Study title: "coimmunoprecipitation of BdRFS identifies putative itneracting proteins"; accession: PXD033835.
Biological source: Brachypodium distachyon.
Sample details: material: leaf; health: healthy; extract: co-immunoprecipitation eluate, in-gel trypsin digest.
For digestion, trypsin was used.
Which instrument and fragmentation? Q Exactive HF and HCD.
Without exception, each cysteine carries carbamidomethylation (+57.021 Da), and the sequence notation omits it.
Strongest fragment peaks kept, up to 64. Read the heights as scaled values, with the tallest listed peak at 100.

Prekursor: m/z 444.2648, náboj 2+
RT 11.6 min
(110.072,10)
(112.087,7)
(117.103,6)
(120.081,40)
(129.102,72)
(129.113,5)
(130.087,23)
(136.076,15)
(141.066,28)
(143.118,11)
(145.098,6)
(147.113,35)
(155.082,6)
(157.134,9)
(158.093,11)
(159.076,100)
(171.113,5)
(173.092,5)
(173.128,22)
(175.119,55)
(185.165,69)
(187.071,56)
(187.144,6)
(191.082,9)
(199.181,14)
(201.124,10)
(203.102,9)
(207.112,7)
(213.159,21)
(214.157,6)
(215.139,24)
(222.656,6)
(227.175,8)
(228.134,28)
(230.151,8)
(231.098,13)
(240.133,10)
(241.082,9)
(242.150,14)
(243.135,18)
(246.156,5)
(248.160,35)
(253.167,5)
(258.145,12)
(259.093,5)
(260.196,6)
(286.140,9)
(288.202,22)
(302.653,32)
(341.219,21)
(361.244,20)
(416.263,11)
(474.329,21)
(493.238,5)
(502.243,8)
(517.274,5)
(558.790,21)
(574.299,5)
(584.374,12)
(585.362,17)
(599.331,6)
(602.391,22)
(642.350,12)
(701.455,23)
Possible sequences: {"DAVQIITK": "99%"}
Modifications: none
Molecular formula: C39H70N10O13
Monoisotopic mass: 886.5124 Da
Precursor mass error: +3.0 ppm
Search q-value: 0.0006
Identified fragments:
- y1 +K, 147.113
- y2 +T, 248.160
- y3 +I, 361.244
- y4 +I, 474.329
- y5 +Q, 602.391
- y6 +V, 701.455
- b2 +DA, 187.071
- b3 +V, 286.140
- y1-H2O, 129.102
- y1-NH3, 130.087
- y2-H2O, 230.151
- y5-H2O, 584.374
- y5-NH3, 585.362
- a2, 159.076
- a3, 258.145
- int. VQI, 341.219